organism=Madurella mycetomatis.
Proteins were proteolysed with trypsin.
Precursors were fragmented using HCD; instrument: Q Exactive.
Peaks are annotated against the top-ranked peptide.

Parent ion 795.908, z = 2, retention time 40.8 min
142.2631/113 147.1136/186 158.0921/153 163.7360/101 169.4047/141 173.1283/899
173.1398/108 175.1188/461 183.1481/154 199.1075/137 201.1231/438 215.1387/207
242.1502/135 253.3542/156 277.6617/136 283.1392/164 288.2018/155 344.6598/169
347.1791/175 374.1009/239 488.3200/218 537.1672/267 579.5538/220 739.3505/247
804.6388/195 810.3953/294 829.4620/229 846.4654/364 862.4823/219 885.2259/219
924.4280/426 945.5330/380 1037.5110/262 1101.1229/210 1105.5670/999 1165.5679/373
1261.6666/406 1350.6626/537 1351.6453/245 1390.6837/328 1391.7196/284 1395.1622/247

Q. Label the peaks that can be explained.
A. 175.12 (y1); 288.20 (y2); 488.32 (y4); 846.47 (y7); 945.53 (y8); 1105.57 (y9); 1261.67 (y11); 1390.68 (y12); 201.12 (b2); 158.09 (y1-NH3); 173.13 (a2)

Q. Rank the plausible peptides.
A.
#1 TVEGVC[Carbamidomethyl]VQTETVLR 0.99

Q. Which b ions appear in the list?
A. b2.